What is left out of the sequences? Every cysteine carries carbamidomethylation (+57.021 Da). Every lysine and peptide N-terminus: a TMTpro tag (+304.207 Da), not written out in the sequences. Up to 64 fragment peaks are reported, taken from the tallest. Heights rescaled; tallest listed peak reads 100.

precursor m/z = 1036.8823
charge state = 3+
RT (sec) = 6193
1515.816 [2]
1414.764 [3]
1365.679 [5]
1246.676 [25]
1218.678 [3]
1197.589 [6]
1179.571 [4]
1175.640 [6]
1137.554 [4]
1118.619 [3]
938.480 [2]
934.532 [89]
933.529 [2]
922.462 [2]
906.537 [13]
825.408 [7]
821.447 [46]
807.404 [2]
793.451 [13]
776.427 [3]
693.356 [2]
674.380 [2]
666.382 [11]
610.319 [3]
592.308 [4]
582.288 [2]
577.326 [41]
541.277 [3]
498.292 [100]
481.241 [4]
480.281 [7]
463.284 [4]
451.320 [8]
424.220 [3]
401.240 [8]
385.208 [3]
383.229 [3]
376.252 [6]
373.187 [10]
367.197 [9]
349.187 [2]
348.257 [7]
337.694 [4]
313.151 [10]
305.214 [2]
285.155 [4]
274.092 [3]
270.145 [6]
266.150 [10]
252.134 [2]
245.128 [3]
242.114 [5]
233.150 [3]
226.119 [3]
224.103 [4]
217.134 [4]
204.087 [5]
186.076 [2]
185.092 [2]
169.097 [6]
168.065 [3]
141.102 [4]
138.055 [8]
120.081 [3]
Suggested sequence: ASNPFLPSGAPATGPSVTNPFQPAPPATL
ID confidence: firm, 99%
PTMs: only the fixed ones
Monoisotopic mass: 3107.6252 Da
Intensity explained: 85%
Cleavages seen: 15 of 28
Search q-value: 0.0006
Peptide ends: one end was not made by the enzyme
Order not fixed by the main ion series: P7-S8, P11-A12, G14-Q22, P23-A24, P26-A27, T28-L29
Fragment matches:
imm F 120.08
int. AP-CO 141.10
int. AP 169.10
int. PS 185.09
int. PF-CO 217.13
int. PSG-H2O 224.10
int. QP 226.12
y2 233.15
int. PSG 242.11
int. PF 245.13
int. PAT-H2O 252.13
int. PAP 266.15
int. PAT 270.15
cleaved tag 305.21
int. TNP 313.15
a1 348.26
int. PPAT 367.20
int. PFQ 373.19
b1 376.25
y4-H2O 383.23
int. PSVT 385.21
y4 401.24
int. PATGP 424.22
b2 463.28
y5-H2O 480.28
int. PSGAPA 481.24
y5 498.29
int. PFQPA 541.28
b3 577.33
y7 666.38
b4 674.38
y8-H2O 776.43
a5 793.45
b5 821.45
a6 906.54
b6 934.53
b8 1118.62
b9 1175.64
a10 1218.68
b10 1246.68
b12 1414.76
b13 1515.82

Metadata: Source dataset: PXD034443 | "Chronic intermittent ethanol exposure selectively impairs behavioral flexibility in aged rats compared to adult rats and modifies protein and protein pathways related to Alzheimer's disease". The sample was sourced from Rattus norvegicus. Sample conditions: material: hippocampus; time: aged (70 weeks old at start); tmt mix: ethanol gavage and water gavage rats; fraction: 12. Protease: trypsin. The experiment used Q Exactive HF as its mass spectrometer.